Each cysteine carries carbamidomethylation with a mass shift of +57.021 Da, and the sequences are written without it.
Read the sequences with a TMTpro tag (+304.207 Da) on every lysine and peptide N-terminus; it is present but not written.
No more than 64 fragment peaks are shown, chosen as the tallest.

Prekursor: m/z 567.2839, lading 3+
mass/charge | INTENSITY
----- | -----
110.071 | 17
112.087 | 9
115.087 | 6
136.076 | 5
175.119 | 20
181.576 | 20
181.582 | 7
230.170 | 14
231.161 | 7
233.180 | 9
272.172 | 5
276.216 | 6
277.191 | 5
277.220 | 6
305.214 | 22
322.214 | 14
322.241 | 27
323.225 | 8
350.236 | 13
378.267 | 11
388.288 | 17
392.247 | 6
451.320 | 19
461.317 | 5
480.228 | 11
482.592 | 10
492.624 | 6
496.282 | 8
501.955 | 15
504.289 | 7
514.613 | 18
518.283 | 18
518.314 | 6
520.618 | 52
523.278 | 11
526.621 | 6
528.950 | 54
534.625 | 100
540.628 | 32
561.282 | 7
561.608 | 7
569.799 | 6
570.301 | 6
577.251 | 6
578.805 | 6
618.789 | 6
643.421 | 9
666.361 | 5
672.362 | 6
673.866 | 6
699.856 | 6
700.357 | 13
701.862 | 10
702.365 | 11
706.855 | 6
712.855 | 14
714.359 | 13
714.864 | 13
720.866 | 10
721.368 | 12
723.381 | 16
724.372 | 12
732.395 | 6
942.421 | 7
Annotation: immonium R-NH3 = 112.087, y1 = 175.119, b1²⁺ = 231.161, whole tag = 305.214, b3-H3PO4²⁺ = 322.214, b1 = 461.317, y7²⁺ = 480.228, precursor-H3PO4³⁺ = 534.625, precursor-H2O³⁺ = 561.282, precursor-NH3³⁺ = 561.608, y4 = 577.251, b3-H3PO4 = 643.421, b3-H2O = 723.381, b3-NH3 = 724.372, y7-NH3 = 942.421
Matches:
  RLS(+79.97)PERQNCR [high, 90%]
PTMs: phosphorylation on S3
Precursor mass error: -0.7 ppm
Share of listed intensity explained: 30%
Bond coverage: 4 of 9
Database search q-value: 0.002
From protein: Kinesin family member 13B (Kif13b, A0A286YCV9)
Location: 643-652
Measured neutral mass: 1698.830 Da
Order taken from the database: L2-S3, P4-R6, Q7-C9

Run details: Biological source: Mus musculus. Conditions of this sample: material: bone marrow-derived macrophages. Proteins were cut into peptides with trypsin. Tandem mass spectra were obtained on Orbitrap Eclipse by means of HCD fragmentation.